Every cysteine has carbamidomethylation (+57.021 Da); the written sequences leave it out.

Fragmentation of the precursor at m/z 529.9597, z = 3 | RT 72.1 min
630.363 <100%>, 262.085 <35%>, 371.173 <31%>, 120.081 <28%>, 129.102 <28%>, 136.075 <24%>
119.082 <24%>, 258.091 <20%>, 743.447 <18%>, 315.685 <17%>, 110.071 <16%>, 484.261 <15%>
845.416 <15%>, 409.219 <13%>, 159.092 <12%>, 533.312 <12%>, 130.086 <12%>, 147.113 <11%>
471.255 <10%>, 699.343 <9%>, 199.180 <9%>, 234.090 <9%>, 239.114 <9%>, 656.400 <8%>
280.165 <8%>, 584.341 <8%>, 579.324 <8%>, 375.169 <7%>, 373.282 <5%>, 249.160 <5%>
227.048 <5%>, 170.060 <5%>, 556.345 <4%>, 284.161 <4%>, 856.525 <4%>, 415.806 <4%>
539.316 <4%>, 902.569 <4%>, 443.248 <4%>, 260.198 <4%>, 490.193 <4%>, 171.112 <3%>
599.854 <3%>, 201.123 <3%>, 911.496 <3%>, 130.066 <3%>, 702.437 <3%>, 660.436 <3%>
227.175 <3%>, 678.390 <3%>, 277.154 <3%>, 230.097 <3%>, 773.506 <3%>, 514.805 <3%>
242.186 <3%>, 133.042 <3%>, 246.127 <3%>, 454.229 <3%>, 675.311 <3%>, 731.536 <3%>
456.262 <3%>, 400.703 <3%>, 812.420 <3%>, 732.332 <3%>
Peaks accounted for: 147.113 -> y1; 260.198 -> y2; 373.282 -> y3; 533.312 -> y4; 630.363 -> y5; 315.685 -> y5²⁺; 743.447 -> y6; 856.525 -> y7; 262.085 -> b2; 375.169 -> b3; 490.193 -> b4; 732.332 -> b5; 845.416 -> b6; 129.102 -> y1-H2O; 130.086 -> y1-NH3; 242.186 -> y2-H2O; 234.090 -> a2; 371.173 -> int LPC; 471.255 -> int LDK(+114.04); 484.261 -> int LLPC; 584.341 -> int LDK(+114.04)L; 133.042 -> imm. C(cam)
Ranked matches:
1. TCLDK(+114.04)LLPCLLK (secure)
Theoretical neutral mass: 1586.8524 Da; Precursor mass error: +3.1 ppm; Intensity explained: 55%; Bonds covered: 10 of 11; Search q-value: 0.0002; Precursor neutral mass: 1586.857 Da

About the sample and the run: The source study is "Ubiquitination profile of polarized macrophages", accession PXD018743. This sample is of Mus musculus origin. The sample: material: macrophages; treatment: interleukin-4; extract: K-ε-GG ubiquitin remnant peptide enrichment. Protein cleavage by trypsin. Fragment spectra were generated by HCD and measured on Q Exactive.